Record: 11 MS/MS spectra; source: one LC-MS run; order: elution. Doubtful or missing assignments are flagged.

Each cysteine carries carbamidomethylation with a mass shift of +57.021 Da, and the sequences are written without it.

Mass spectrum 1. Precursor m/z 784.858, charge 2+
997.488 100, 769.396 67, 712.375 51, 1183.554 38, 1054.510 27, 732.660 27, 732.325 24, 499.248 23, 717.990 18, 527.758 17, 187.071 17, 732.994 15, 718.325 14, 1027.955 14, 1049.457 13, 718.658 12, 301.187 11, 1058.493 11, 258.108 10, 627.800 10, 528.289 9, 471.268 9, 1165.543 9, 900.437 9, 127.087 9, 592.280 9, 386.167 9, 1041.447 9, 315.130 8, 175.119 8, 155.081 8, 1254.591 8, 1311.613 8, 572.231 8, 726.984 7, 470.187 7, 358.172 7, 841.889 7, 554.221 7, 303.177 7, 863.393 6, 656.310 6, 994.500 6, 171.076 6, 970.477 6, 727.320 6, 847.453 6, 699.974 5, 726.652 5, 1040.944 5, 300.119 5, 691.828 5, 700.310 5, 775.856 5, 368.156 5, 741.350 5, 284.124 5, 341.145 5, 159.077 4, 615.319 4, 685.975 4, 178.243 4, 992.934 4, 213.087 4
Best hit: GEAGAQ[Deamidated]GPMGPSGPAGAR
How sure: 99%
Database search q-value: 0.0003
Order not fixed by the main ion series: G1-E2, P14-A15, G16-A17
Identified fragments: [(175.12, "y1 +R"), (303.18, "y3 +GA"), (471.27, "y5 +PA"), (528.29, "y6 +G"), (615.32, "y7 +S"), (712.38, "y8 +P"), (769.40, "y9 +G"), (900.44, "y10 +M"), (997.49, "y11 +P"), (499.25, "y11^2+"), (1054.51, "y12 +G"), (527.76, "y12^2+"), (1183.55, "y13 +Q[Deamidated]"), (592.28, "y13^2+"), (1254.59, "y14 +A"), (627.80, "y14^2+"), (1311.61, "y15 +G"), (656.31, "y15^2+"), (691.83, "y16^2+ +A"), (187.07, "b2 +GE"), (258.11, "b3 +A"), (315.13, "b4 +G"), (386.17, "b5 +A"), (572.23, "b7 +Q[Deamidated]G"), (1165.54, "y13-H2O"), (368.16, "b5-H2O"), (554.22, "b7-H2O"), (159.08, "a2"), (358.17, "a5"), (775.86, "parent-H2O^2+"), (127.09, "internal GP-CO"), (155.08, "internal GP"), (284.12, "internal Q[Deamidated]GP")]

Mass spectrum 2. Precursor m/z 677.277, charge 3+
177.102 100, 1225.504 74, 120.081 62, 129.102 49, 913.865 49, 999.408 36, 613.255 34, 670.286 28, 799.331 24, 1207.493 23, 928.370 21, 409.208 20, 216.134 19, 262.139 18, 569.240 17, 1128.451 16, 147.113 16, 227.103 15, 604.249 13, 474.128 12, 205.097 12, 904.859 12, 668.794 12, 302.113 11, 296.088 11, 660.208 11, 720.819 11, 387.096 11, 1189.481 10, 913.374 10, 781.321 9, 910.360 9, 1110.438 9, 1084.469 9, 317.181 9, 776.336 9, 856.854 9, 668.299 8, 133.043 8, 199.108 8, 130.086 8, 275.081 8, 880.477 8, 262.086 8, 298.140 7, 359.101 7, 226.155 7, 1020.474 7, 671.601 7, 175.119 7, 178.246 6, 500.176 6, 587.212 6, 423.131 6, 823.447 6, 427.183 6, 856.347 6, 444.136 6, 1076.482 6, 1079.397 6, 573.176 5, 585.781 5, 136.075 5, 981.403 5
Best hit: no peptide assigned

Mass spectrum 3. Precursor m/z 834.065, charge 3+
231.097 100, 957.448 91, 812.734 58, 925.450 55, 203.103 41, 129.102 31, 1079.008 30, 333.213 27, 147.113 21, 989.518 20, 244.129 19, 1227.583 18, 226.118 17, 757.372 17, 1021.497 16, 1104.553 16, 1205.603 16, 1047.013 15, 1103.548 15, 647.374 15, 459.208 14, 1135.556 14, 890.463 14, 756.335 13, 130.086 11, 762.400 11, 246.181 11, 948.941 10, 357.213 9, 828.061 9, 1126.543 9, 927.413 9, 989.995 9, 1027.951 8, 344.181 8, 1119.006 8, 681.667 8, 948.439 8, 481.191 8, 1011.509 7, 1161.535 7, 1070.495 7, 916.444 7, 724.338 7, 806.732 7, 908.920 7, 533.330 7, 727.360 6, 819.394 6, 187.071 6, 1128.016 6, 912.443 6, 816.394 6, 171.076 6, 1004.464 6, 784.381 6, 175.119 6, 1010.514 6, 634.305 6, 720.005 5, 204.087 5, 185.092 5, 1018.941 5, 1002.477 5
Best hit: TEIDKPSQM[Oxidation]QVTDVQDNSISVK + a sodium ion in place of a proton (+21.982 Da) (site open)
How sure: 85%
Lower-ranked matches: TEIDKP[Oxidation]SQMQVTDVQDNSISVK and a sodium ion in place of a proton (+21.982 Da), position not fixed by the fragments - 5%
Identified fragments (best match): [(147.11, "y1 +K"), (246.18, "y2 +V"), (333.21, "y3 +S"), (533.33, "y5 +SI"), (647.37, "y6 +N"), (762.40, "y7 +D"), (890.46, "y8 +Q"), (989.52, "y9 +V"), (1126.54, "y10 +D[Cation:Na]"), (1227.58, "y11 +T"), (908.92, "y16^2+"), (957.45, "y17^2+ +P"), (1021.50, "y18^2+ +K"), (1079.01, "y19^2+ +D"), (1135.56, "y20^2+ +I"), (757.37, "y20^3+"), (231.10, "b2 +TE"), (344.18, "b3 +I"), (459.21, "b4 +D"), (756.34, "b13^2+"), (927.41, "b16^2+ +VQD"), (1027.95, "b18^2+ +NS"), (1128.02, "b20^2+ +IS"), (129.10, "y1-H2O"), (130.09, "y1-NH3"), (925.45, "y17-CH4SO^2+"), (948.44, "y17-H2O^2+"), (948.94, "y17-NH3^2+"), (1047.01, "y19-CH4SO^2+"), (1070.50, "y19-NH3^2+"), (1103.55, "y20-CH4SO^2+"), (1018.94, "b18-H2O^2+"), (1119.01, "b20-H2O^2+"), (203.10, "a2"), (812.73, "parent-CH4SO^3+"), (828.06, "parent-H2O^3+"), (185.09, "internal PS"), (244.13, "internal DK"), (357.21, "internal IDK")]

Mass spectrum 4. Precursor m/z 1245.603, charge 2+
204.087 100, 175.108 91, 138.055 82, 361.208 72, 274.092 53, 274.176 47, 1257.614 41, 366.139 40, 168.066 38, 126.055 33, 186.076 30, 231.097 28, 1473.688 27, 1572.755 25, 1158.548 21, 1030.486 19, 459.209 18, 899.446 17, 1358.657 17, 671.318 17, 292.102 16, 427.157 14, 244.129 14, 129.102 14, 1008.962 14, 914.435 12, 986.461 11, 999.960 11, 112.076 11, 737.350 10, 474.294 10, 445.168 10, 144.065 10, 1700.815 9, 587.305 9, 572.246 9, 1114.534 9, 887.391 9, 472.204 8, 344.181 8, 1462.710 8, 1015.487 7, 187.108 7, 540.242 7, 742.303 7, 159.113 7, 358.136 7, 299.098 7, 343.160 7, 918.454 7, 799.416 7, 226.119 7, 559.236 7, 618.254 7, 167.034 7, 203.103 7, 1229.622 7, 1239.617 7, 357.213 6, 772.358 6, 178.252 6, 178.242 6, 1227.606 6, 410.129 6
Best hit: no peptide assigned

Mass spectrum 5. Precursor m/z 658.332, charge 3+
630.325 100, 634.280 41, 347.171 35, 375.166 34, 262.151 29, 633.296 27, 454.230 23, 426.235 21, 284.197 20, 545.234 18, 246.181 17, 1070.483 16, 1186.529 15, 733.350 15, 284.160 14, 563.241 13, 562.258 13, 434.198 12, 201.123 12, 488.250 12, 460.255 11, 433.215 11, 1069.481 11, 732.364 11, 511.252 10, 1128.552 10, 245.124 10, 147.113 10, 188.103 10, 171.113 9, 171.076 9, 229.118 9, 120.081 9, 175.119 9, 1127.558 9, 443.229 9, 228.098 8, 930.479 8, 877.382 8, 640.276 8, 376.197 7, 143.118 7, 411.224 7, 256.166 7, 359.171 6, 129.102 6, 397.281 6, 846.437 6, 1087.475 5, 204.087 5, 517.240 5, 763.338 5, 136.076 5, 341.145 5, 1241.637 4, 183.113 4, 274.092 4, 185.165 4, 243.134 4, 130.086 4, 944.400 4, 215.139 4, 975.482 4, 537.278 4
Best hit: AVILQGSN[Deamidated]DVELVAEGN[Deamidated]SR
How sure: 75%
Lower-ranked matches: AVILQ[Deamidated]GSNDVELVAEGN[Deamidated]SR - 25%
Identified fragments (best match): [(175.12, "y1 +R"), (262.15, "y2 +S"), (434.20, "y4 +GN[Deamidated]"), (563.24, "y5 +E"), (634.28, "y6 +A"), (733.35, "y7 +V"), (846.44, "y8 +L"), (975.48, "y9 +E"), (171.11, "b2 +AV"), (284.20, "b3 +I"), (397.28, "b4 +L"), (1127.56, "b11"), (245.12, "y2-NH3"), (359.17, "y3-H2O"), (545.23, "y5-H2O"), (143.12, "a2"), (1128.55, "b11 iso1")]

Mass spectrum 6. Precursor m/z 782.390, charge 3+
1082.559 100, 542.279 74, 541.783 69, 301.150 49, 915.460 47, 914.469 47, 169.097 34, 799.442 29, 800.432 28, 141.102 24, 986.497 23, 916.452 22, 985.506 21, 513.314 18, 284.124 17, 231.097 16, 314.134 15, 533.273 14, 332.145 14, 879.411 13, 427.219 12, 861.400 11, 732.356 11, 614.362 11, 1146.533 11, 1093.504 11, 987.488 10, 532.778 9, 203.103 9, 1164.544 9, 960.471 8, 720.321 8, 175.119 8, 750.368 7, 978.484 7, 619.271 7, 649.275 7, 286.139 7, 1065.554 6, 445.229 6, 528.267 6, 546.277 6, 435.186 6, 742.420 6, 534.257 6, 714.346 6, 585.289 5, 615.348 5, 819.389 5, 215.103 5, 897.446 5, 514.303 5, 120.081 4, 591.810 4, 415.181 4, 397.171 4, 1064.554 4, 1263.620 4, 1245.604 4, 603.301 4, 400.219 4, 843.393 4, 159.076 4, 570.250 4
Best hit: TETITGFQ[Deamidated]VDAVPAN[Deamidated]GQTPIQR
How sure: 99%
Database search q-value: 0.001
Order not fixed by the main ion series: T1-E2, P19-Q21
Identified fragments: [(175.12, "y1 +R"), (513.31, "y4 +PIQ"), (614.36, "y5 +T"), (742.42, "y6 +Q"), (799.44, "y7 +G"), (914.47, "y8 +N[Deamidated]"), (985.51, "y9 +A"), (1082.56, "y10 +P"), (541.78, "y10^2+"), (231.10, "b2 +TE"), (332.15, "b3 +T"), (445.23, "b4 +I"), (546.28, "b5 +T"), (603.30, "b6 +G"), (750.37, "b7 +F"), (879.41, "b8 +Q[Deamidated]"), (978.48, "b9 +V"), (1093.50, "b10 +D"), (1164.54, "b11 +A"), (1263.62, "b12 +V"), (897.45, "y8-NH3"), (1064.55, "y10-H2O"), (532.78, "y10-H2O^2+"), (533.27, "y10-NH3^2+"), (314.13, "b3-H2O"), (427.22, "b4-H2O"), (528.27, "b5-H2O"), (585.29, "b6-H2O"), (732.36, "b7-H2O"), (861.40, "b8-H2O"), (960.47, "b9-H2O"), (1146.53, "b11-H2O"), (1245.60, "b12-H2O"), (203.10, "a2"), (141.10, "internal PA-CO"), (159.08, "internal TG"), (169.10, "internal PA"), (215.10, "internal VD"), (284.12, "internal PAN[Deamidated]"), (286.14, "internal VDA"), (415.18, "internal Q[Deamidated]VDA"), (435.19, "internal TGFQ[Deamidated]"), (570.25, "internal PAN[Deamidated]GQT"), (120.08, "immonium F")]

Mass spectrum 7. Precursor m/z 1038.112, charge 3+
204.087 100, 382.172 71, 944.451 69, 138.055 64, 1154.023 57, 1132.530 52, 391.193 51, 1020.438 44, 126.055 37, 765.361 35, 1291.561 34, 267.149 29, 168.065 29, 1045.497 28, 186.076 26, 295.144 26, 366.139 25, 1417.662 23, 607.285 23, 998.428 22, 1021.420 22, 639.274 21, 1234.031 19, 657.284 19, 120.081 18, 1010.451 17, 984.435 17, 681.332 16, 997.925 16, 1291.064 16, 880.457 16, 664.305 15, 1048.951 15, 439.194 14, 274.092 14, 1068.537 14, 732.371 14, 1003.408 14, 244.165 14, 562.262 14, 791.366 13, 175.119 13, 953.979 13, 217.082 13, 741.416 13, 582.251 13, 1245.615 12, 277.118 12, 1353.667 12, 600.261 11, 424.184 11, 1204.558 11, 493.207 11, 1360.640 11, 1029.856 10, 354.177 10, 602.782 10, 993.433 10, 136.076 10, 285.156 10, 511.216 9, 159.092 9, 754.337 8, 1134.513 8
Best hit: TN[Deamidated]TN[Deamidated]VNCPIECFMPLDVQADREDSRE
How sure: 55%
Lower-ranked matches: TN[Deamidated]TNVN[Deamidated]CPIECFMPLDVQADREDSRE - 35%
Identified fragments (best match): [(391.19, "y3 +SRE"), (791.37, "y6 +RED"), (1204.56, "y10"), (602.78, "y10^2+"), (765.36, "y13^2+ +PLD"), (984.44, "y16^2+ +CFM"), (1048.95, "y17^2+ +E"), (1154.02, "y19^2+ +PI"), (1234.03, "y20^2+ +C"), (1291.06, "y21^2+ +N"), (217.08, "b2 +TN[Deamidated]"), (998.43, "b9-H2O"), (120.08, "immonium F"), (1291.56, "y21^2+ iso1")]

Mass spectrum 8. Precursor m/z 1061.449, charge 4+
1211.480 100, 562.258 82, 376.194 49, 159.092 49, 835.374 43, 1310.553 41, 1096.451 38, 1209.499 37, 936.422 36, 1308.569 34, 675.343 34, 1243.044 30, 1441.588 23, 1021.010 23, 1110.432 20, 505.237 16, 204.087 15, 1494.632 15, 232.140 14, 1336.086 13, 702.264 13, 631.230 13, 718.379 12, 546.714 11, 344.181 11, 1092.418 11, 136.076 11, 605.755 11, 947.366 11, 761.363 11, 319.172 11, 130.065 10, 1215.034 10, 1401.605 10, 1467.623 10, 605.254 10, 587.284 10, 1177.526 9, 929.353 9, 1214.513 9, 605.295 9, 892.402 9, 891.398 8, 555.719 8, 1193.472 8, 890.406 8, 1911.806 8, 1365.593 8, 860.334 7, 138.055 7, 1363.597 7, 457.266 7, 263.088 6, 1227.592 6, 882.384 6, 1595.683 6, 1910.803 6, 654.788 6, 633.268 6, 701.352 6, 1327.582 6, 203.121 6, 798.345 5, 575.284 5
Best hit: CFDHAAGTSYVVGETWEKPYQ[Deamidated]GWMMVDCTCLGEGSGR
How sure: 85%
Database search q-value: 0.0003
Order not fixed by the main ion series: C1-A5, G7-T8, W16-E17, K18-G22, G36-R37
Identified fragments: [(232.14, "y2 +GR"), (319.17, "y3 +S"), (376.19, "y4 +G"), (505.24, "y5 +E"), (562.26, "y6 +G"), (675.34, "y7 +L"), (835.37, "y8 +C"), (936.42, "y9 +T"), (1096.45, "y10 +C"), (1211.48, "y11 +D"), (1310.55, "y12 +V"), (1441.59, "y13 +M"), (631.23, "b5"), (702.26, "b6 +A"), (860.33, "b8 +GT"), (947.37, "b9 +S"), (1110.43, "b10 +Y"), (555.72, "b10^2+"), (1209.50, "b11 +V"), (605.25, "b11^2+"), (1308.57, "b12 +V"), (654.79, "b12^2+"), (1365.59, "b13 +G"), (1494.63, "b14 +E"), (1595.68, "b15 +T"), (798.35, "b15^2+"), (1910.80, "b17 +WE"), (1243.04, "b22^2+"), (1336.09, "b23^2+ +W"), (1401.61, "b24^2+ +M"), (1193.47, "y11-H2O"), (929.35, "b9-H2O"), (1092.42, "b10-H2O"), (546.71, "b10-H2O^2+"), (882.38, "b16-H2O^2+"), (263.09, "internal MM"), (633.27, "internal PYQ[Deamidated]GW"), (136.08, "immonium Y"), (159.09, "immonium W"), (605.76, "b11^2+ iso1"), (1911.81, "b17 iso1")]

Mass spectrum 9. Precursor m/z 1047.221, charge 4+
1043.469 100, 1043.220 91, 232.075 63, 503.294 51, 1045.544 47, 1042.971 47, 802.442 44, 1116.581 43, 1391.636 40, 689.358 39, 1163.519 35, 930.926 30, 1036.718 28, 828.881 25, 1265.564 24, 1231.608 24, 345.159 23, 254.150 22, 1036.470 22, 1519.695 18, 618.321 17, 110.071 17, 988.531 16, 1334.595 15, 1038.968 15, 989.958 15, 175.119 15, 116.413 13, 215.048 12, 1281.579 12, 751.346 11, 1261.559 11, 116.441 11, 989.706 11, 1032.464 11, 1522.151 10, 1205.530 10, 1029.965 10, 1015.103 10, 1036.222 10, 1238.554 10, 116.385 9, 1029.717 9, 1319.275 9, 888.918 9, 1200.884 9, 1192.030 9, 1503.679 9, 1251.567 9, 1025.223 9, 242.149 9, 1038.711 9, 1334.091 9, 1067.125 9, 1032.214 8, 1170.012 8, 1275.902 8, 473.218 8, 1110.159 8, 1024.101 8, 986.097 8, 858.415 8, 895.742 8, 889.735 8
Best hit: ACLQNSAIIATPEQLQAAYEDGFHQCDAGWLADQTVR and a calcium ion in place of two protons (+37.947 Da), position not fixed by the fragments
How sure: 90%
Identified fragments: [(175.12, "y1 +R"), (503.29, "y4 +QTV"), (618.32, "y5 +D"), (689.36, "y6 +A"), (802.44, "y7 +L"), (1045.54, "y9 +GW"), (1116.58, "y10 +A"), (1231.61, "y11 +D"), (1391.64, "y12 +C"), (1519.70, "y13 +Q"), (828.88, "y14^2+ +H"), (930.93, "y16^2+ +GF"), (1170.01, "y20^2+"), (1205.53, "y21^2+ +A"), (1522.15, "y26^2+"), (1015.10, "y26^3+"), (1110.16, "y29^3+ +IAT"), (1238.55, "y33^3+"), (232.08, "b2 +AC"), (345.16, "b3 +L"), (473.22, "b4 +Q"), (858.42, "b8"), (1334.09, "b24^2+"), (751.35, "y13-H2O^2+"), (1042.97, "parent-NH3^4+"), (242.15, "internal LQ"), (110.07, "immonium H"), (1043.22, "parent-NH3^4+ iso1"), (1043.47, "parent-NH3^4+ iso2"), (1334.60, "b24^2+ iso1")]

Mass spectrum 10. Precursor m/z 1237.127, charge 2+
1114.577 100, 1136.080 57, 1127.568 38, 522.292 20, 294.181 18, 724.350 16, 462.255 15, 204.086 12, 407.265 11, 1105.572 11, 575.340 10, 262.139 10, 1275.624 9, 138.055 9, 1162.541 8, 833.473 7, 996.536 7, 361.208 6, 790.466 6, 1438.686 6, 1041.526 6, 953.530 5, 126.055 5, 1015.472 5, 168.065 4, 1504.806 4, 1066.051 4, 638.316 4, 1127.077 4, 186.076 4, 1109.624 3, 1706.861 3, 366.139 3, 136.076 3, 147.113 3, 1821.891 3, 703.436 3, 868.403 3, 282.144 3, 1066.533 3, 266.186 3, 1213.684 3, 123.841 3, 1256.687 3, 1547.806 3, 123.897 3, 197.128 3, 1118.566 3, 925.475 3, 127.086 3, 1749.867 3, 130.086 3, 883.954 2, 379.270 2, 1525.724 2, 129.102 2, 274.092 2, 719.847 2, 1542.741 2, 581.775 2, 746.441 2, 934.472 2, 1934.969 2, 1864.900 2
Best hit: TTPPVLDSDGSFFLYSK[Carbamyl]LTVDK
How sure: 60%
Lower-ranked matches: [Carbamyl]-TTPPVLDSDGSFFLYSKLTVDK - 25%
Identified fragments (best match): [(147.11, "y1 +K"), (262.14, "y2 +D"), (361.21, "y3 +V"), (462.26, "y4 +T"), (575.34, "y5 +L"), (746.44, "y6 +K[Carbamyl]"), (833.47, "y7 +S"), (996.54, "y8 +Y"), (1109.62, "y9 +L"), (1256.69, "y10 +F"), (1547.81, "y13 +GSF"), (1749.87, "y15 +SD"), (1864.90, "y16 +D"), (1136.08, "y20^2+"), (129.10, "y1-H2O"), (130.09, "y1-NH3"), (1127.08, "y20-H2O^2+"), (1127.57, "y20-NH3^2+"), (282.14, "b3-H2O"), (294.18, "internal PPV"), (407.27, "internal PPVL"), (522.29, "internal PPVLD"), (136.08, "immonium Y")]

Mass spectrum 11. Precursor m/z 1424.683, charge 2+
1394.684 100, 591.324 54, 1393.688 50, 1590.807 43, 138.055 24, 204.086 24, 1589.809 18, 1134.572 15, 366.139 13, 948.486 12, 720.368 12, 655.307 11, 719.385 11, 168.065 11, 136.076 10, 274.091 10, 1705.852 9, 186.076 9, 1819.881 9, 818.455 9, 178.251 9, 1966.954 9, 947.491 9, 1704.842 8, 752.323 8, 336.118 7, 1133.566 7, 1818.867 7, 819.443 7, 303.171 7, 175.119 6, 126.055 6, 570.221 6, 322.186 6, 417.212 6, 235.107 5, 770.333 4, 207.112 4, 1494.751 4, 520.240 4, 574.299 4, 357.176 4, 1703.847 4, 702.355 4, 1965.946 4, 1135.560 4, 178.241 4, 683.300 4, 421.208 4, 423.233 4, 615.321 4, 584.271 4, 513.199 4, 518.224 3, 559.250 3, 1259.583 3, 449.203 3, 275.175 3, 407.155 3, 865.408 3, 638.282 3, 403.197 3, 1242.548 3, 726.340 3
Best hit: AYYN[Deamidated]GISLFN[Deamidated]NPVPYWEVQPATFR
How sure: 55%
Lower-ranked matches: AYYN[Deamidated]GISLFNN[Deamidated]PVPYWEVQPATFR - 45%
Identified fragments (best match): [(175.12, "y1 +R"), (322.19, "y2 +F"), (423.23, "y3 +T"), (591.32, "y5 +PA"), (719.39, "y6 +Q"), (818.46, "y7 +V"), (947.49, "y8 +E"), (1133.57, "y9 +W"), (1393.69, "y11 +PY"), (1589.81, "y13 +PV"), (1703.85, "y14 +N"), (1818.87, "y15 +N[Deamidated]"), (1965.95, "y16 +F"), (235.11, "b2 +AY"), (513.20, "b4 +YN[Deamidated]"), (570.22, "b5 +G"), (683.30, "b6 +I"), (770.33, "b7 +S"), (574.30, "y5-NH3"), (702.36, "y6-NH3"), (752.32, "b7-H2O"), (865.41, "b8-H2O"), (207.11, "a2"), (655.31, "a6"), (336.12, "internal YN[Deamidated]G"), (357.18, "internal EVQ"), (417.21, "internal PATF"), (449.20, "internal YN[Deamidated]GI"), (136.08, "immonium Y"), (1704.84, "y14 iso1"), (1705.85, "y14 iso2"), (1819.88, "y15 iso1"), (1966.95, "y16 iso1")]

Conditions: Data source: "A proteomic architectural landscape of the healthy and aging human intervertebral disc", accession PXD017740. The sample originates from Homo sapiens. Sample conditions: material: intervertebral disc; extract: 4M guanidine hydrochloride extract, tryptic peptides; fraction: high pH reversed-phase fraction 2. The protein sample was treated with trypsin for digestion. The measurements used Orbitrap Fusion Lumos as the mass spectrometer and HCD for fragmentation.